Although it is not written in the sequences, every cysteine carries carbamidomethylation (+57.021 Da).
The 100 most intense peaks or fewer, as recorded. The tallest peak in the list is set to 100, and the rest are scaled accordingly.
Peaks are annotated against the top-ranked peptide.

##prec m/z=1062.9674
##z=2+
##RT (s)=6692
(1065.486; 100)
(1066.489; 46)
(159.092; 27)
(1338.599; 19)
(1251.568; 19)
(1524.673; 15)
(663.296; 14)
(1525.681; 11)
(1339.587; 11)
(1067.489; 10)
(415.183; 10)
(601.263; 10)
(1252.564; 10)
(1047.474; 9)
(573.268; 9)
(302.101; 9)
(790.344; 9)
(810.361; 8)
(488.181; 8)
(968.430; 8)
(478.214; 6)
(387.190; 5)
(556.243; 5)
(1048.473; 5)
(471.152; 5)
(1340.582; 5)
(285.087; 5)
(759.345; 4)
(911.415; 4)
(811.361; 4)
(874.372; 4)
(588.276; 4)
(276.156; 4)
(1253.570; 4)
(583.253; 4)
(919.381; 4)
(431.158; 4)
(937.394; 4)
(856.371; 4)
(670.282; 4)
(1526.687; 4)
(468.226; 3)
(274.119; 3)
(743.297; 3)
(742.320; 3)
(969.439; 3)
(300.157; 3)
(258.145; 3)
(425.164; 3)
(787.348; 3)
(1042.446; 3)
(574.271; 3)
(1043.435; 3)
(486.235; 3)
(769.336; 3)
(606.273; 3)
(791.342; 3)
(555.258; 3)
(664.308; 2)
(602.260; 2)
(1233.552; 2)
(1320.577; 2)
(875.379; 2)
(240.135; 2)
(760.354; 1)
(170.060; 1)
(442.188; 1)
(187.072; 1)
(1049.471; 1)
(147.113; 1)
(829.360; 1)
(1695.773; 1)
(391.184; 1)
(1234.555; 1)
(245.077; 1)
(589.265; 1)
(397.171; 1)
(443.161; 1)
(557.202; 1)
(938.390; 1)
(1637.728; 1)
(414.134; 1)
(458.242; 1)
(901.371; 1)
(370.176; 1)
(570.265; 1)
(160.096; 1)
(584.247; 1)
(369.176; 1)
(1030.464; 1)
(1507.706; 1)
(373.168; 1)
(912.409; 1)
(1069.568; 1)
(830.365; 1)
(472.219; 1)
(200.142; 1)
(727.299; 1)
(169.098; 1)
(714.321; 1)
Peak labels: 147.113 = y1 | 276.156 = y2 | 391.184 = y3 | 478.214 = y4 | 606.273 = y5 | 663.296 = y6 | 810.361 = y7 | 911.415 = y8 | 968.430 = y9 | 1065.486 = y10 | 1251.568 = y11 | 1338.599 = y12 | 1524.673 = y13 | 431.158 = b3 | 488.181 = b4 | 601.263 = b5 | 787.348 = b6 | 874.372 = b7 | 258.145 = y2-H2O | 373.168 = y3-H2O | 1047.474 = y10-H2O | 1233.552 = y11-H2O | 1320.577 = y12-H2O | 583.253 = b5-H2O | 769.336 = b6-H2O | 856.371 = b7-H2O | 1042.446 = b8-H2O | 274.119 = a2 | 573.268 = a5 | 759.345 = a6 | 187.072 = EG internal | 245.077 = DE internal | 300.157 = EGL internal | 302.101 = DEG internal | 415.183 = DEGL internal | 486.235 = EGLW internal | 588.276 = PGTFGQ internal | 159.092 = Imm-W | 160.096 = Imm-W isotope | 574.271 = a5 isotope | 760.354 = a6 isotope | 811.361 = y7 isotope | 875.379 = b7 isotope | 969.439 = y9 isotope | 1048.473 = y10-H2O isotope | 1049.471 = y10-H2O 2nd isotope | 1066.489 = y10 isotope | 1067.489 = y10 2nd isotope | 1234.555 = y11-H2O isotope | 1252.564 = y11 isotope | 1253.570 = y11 2nd isotope | 1525.681 = y13 isotope | 1526.687 = y13 2nd isotope
Shortlist:
#1 WDEGLWSWPGTFGQSDEK (99%)
Mods: none; Molecular formula: C98H129N23O31; Precursor error: -1.1 ppm; Species: Paracoccus denitrificans; Neutral mass: 2123.920 Da

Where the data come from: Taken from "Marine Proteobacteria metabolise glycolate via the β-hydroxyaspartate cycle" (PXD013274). Sample origin: Paracoccus denitrificans PD1222. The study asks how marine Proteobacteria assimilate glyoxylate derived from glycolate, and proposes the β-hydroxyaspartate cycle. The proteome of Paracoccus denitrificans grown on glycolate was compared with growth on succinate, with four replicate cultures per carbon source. The sample: strain: PD1222; material: cells; time: mid-exponential phase; extract: SDS lysate, tryptic peptides (SP3). Proteins were subjected to digestion with trypsin. Run on Q Exactive.